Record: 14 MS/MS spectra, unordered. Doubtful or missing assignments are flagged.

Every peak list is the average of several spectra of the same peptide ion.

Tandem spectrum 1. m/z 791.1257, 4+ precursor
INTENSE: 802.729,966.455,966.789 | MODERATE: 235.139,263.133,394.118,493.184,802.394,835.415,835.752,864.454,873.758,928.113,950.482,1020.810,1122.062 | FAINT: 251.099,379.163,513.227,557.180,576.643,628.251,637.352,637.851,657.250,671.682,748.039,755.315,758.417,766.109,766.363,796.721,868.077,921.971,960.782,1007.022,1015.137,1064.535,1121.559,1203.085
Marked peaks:
ion	m/z
a2	235.14
b2	263.13
b6	755.32
y12++	637.85
y27++++	766.36
Best match: VYDYDVYN(deam)DLGDPDKNPAHQRPVLGGN(deam)K
Confidence: doubtful, 20%
Alternative assignments: VYDYDVYNDLGDPDKN(deam)PAHQRPVLGGN(deam)K, doubtful, 10%; VYDYDVYN(deam)DLGDPDKNPAHQ(deam)RPVLGGNK, doubtful, 10%; VYDYDVYN(deam)DLGDPDKN(deam)PAHQRPVLGGNK, doubtful, 10%
These differ only in where the modification sits.

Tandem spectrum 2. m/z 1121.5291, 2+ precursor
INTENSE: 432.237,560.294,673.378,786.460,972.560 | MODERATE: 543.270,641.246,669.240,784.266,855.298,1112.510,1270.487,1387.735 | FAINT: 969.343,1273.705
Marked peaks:
ion	m/z
y4	432.24
y7	786.46
y5	560.29
y6	673.38
y9	972.56
precursor-H2O++	1112.51
b6	784.27
b5	669.24
y5-NH3	543.27
b7	855.30
y13	1387.74
a5	641.25
b8	969.34
Best match: YEDNFDANSN(deam)VSVIIQPTSK
Confidence: leaning, 80%
Alternative assignments: YEDNFDAN(deam)SNVSVIIQPTSK, doubtful, 10%
These differ only in where the modification sits.

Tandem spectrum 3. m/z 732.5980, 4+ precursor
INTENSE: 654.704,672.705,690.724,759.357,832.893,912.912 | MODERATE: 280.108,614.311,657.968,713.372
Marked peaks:
ion	m/z
y12++	759.36
y13++	832.89
y14++	912.91
y15+++	657.97
Best match: VTVQ(deam)GEVIEFC(cam)FGEEHLC(cam)FQTLQR
Confidence: tentative, 50%
Alternative assignments: VTVQGEVIEFC(cam)FGEEHLC(cam)FQTLQ(deam)R, doubtful, 5%; VTVQGEVIEFC(cam)FGEEHLC(cam)FQ(deam)TLQR, doubtful, 5%
These differ only in where the modification sits.

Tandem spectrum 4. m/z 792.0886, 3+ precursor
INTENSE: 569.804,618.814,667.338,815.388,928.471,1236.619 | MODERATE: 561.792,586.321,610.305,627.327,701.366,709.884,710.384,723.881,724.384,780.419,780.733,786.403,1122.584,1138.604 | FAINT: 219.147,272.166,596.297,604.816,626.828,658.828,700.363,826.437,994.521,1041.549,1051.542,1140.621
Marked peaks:
ion	m/z
y8	928.47
y7	815.39
y10++	569.80
b12++	618.81
b13++	667.34
b12	1236.62
precursor-NH3+++	786.40
b14++ 13C	724.38
y10	1138.60
b14++	723.88
b11++	561.79
b11	1122.58
b15++	780.42
b12-NH3++	610.31
y5	586.32
y2	272.17
b7	826.44
b9	994.52
y9	1041.55
b10	1051.54
y11++	626.83
a2	219.15
b13-NH3++	658.83
Best match: VFELLHSPAGANPIINN(deam)SNLPR
Confidence: tentative, 50%
Alternative assignments: VFELLHSPAGANPIIN(deam)NSNLPR, tentative, 45%; VFELLHSPAGANPIINNSN(deam)LPR, doubtful, 5%
These differ only in where the modification sits.

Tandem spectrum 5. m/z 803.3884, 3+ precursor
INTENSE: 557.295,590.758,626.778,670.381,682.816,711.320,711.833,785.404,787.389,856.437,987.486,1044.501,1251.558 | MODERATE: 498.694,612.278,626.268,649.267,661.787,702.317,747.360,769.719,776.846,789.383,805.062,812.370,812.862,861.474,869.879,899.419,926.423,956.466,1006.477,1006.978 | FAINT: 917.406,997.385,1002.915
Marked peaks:
ion	m/z
y5	557.30
y10	1044.50
y7	785.40
y8	856.44
b10++	590.76
b12++	682.82
b13++ 13C	711.83
y9	987.49
y6	670.38
b11++ 13C	626.78
b11	1251.56
b13++	711.32
b15++ 13C	812.86
b11++	626.27
b16++	869.88
b14++	776.85
b15++	812.37
b17++	926.42
b8++	498.69
b6-H2O	702.32
b17-H2O++	917.41
Best match: VDKETM(ox)EM(ox)LAALGMADLPGVER
Confidence: fairly confident, 90%
Alternative assignments: none
Modifications: oxidation on M6 and oxidation on M8
Calculated monoisotopic mass: 2407.1433 Da

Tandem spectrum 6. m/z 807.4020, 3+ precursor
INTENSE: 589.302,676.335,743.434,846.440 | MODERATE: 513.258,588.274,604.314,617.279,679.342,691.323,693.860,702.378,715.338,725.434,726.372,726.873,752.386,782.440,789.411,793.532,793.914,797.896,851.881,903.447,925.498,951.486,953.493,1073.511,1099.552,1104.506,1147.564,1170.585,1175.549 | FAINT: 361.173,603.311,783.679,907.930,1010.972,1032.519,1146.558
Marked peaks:
ion	m/z
y6	676.34
b9	846.44
b6	589.30
b8	789.41
b12	1175.55
y8-CH4SO	782.44
b7	702.38
y7-CH4SO	725.43
a12	1147.56
b11	1104.51
y10	1146.56
y9	1032.52
y17-NH3++	907.93
Best match: VEGVGFISGEEAVNWGLSGPM(ox)LR
Confidence: fairly confident, 90%
Alternative assignments: none
Modifications: oxidation on M21
Calculated monoisotopic mass: 2419.1842 Da
Organism: Zea mays

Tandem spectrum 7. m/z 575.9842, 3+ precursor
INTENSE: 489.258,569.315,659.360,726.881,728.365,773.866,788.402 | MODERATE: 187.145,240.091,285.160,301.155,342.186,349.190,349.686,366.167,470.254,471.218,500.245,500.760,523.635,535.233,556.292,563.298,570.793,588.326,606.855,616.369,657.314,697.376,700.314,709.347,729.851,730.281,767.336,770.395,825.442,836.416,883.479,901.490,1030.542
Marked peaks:
ion	m/z
y7	788.40
y4	489.26
y6	659.36
b5	569.32
y5	588.33
y8	901.49
b7	825.44
b4	470.25
y7-H2O	770.40
b6	697.38
y8-H2O	883.48
y10-NH3++	570.79
Best match: VEQIVQQLEAVN(deam)QVK
Confidence: leaning, 70%
Alternative assignments: VEQIVQQLEAVNQ(deam)VK, doubtful, 30%
These differ only in where the modification sits.

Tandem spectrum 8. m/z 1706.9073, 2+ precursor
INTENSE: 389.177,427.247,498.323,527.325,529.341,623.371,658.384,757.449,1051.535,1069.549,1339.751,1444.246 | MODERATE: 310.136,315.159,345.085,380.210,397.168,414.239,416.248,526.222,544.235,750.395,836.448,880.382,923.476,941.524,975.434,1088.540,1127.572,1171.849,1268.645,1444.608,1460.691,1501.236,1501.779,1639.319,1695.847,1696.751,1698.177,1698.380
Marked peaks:
ion	m/z
y12	1339.75
y27++	1444.25
b10-H2O	1051.54
int(LAEL)	427.25
y5	658.38
b6	623.37
y4	529.34
int(SFGP)	389.18
y6	757.45
b10	1069.55
int(PPDSF)	544.24
int(PPDS)	397.17
int(PPD)	310.14
precursor-NH3++	1698.38
Best match: VLAELPPDSFGPYIISMATAPSDVLAVELLQR
Confidence: fairly confident, 90%
Alternative assignments: none
Modifications: none
Calculated monoisotopic mass: 3411.8000 Da
Organism: Zea mays

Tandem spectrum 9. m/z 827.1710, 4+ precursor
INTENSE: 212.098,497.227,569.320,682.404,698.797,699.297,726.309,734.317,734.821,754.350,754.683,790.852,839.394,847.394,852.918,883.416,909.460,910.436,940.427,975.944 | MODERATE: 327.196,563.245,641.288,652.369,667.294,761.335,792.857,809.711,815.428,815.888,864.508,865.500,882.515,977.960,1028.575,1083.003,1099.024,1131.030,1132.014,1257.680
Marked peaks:
ion	m/z
y13++	790.85
y12++ 13C	734.82
y12++	734.32
y16++	940.43
y20+++ 13C	754.68
y17++	975.94
b6	682.40
b5	569.32
y11++ 13C	699.30
y14++	847.39
int(PNVAD)	497.23
y11++	698.80
y20+++	754.35
int(PN)	212.10
b8-NH3	865.50
b8-H2O	864.51
y20++	1131.03
b8	882.52
y10++	641.29
y20-CH4SO++	1099.02
int(NLV)	327.20
Best match: VLEINLVTYPNVADAILAN(deam)GM(ox)FSHYDRPR
Confidence: fairly confident, 90%
Alternative assignments: none
Modifications: deamidation on N19 and oxidation on M21
Calculated monoisotopic mass: 3304.6550 Da

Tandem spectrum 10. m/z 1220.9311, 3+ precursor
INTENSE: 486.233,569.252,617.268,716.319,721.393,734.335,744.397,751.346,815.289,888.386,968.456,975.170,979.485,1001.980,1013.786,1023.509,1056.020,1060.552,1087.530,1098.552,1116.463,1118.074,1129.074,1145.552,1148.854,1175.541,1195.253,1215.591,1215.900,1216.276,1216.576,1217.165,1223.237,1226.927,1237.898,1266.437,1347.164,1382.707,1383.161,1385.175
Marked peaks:
ion	m/z
y11	1087.53
b6	734.34
y26++	1382.71
b6-H2O	716.32
y25++	1347.16
b4	486.23
y14++	721.39
b8	968.46
y12	1215.59
b5-H2O	569.25
y12 13C	1216.58
Best match: VWAETFYAMAENNVM(ox)FEGILLKPSMVTPGAEAK
Confidence: tentative, 45%
Alternative assignments: VWAETFYAM(ox)AENNVMFEGILLKPSMVTPGAEAK, doubtful, 10%
These differ only in where the modification sits.

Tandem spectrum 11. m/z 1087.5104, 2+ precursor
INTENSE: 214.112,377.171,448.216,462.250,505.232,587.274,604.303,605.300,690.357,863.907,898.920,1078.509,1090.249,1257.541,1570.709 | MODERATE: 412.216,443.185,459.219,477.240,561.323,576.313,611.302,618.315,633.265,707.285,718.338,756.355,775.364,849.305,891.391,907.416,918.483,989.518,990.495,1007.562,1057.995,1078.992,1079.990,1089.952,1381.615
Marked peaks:
ion	m/z
b5	505.23
b3	377.17
b6	604.30
y4	462.25
b4	448.22
precursor-H2O++	1078.51
y16++	863.91
b6-NH3	587.27
b2	214.11
y6	690.36
y14	1570.71
y8	918.48
precursor-NH3++	1078.99
b9	907.42
y9	989.52
y5	561.32
b8-NH3	775.36
a5	477.24
a6	576.31
Best match: VNYAGVSTN(deam)N(deam)YALDEVSEVK
Confidence: confident, 99%
Alternative assignments: none
Modifications: deamidation on N9 and deamidation on N10
Calculated monoisotopic mass: 2173.0063 Da

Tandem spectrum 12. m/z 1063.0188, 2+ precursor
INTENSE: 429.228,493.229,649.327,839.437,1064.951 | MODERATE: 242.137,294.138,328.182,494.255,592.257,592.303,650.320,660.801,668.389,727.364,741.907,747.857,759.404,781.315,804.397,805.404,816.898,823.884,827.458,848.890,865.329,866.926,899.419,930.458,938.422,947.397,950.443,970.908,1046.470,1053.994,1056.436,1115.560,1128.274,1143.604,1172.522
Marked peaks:
ion	m/z
b8	839.44
b4	429.23
y7	649.33
y5	493.23
y17++	848.89
b3	328.18
y18++	899.42
precursor-H2O++	1053.99
y6	592.30
y7 13C	650.32
y10	938.42
y17-CH4SO++	816.90
y12	1172.52
y2	294.14
Best match: VLDTPIAENSFTGMGVGAAM(ox)K
Confidence: fairly confident, 90%
Alternative assignments: none
Modifications: oxidation on M20
Calculated monoisotopic mass: 2124.0231 Da

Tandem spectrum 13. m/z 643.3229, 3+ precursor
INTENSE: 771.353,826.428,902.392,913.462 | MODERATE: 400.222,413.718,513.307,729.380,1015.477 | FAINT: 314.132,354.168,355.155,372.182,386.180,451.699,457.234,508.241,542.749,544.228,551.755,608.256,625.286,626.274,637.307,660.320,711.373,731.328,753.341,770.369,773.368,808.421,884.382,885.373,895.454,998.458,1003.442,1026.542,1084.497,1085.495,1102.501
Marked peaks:
ion	m/z
y7	826.43
y8	913.46
b9	902.39
b8	771.35
y6	729.38
y7++	413.72
y3	400.22
y4	513.31
b10	1015.48
y8++	457.23
y9	1026.54
b11	1102.50
b8-H2O	753.34
b9-H2O	884.38
b11-H2O 13C	1085.50
b11-H2O	1084.50
y14-NH3++	770.37
y8-H2O	895.45
b4	372.18
b7-H2O	625.29
b7-NH3	626.27
precursor-H2O+++	637.31
b6	544.23
y6-H2O	711.37
y7-H2O	808.42
int(PSE)	314.13
b4-NH3	355.16
b4-H2O	354.17
Best match: VGSQN(deam)GVQMLSPSEIPQR
Confidence: confident, 98%
Alternative assignments: none
Modifications: deamidation on N5
Calculated monoisotopic mass: 1926.9469 Da
Organism: Zea mays

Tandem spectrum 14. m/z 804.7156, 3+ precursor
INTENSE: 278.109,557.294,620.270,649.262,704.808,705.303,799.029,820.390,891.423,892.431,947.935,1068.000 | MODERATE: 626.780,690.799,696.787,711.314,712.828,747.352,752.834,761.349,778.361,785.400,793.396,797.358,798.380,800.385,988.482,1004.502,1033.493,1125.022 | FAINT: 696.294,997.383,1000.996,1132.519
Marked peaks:
ion	m/z
y8 13C	892.43
y8	891.42
y7	820.39
y19++	1068.00
b12++ 13C	705.30
b12++	704.81
precursor-NH3+++	799.03
y5	620.27
b2	278.11
b6-NH3	649.26
y20++	1125.02
b13++	761.35
y9	1004.50
y14++	800.39
b13-NH3++	752.83
b12-NH3++ 13C	696.79
b12-NH3++	696.29
Best match: YNAGLM(ox)FTHEDLIASLNMNNK
Confidence: fairly confident, 90%
Alternative assignments: none
Modifications: oxidation on M6
Calculated monoisotopic mass: 2411.1250 Da

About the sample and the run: The sample derives from Zea mays. The method of fragmentation was CID.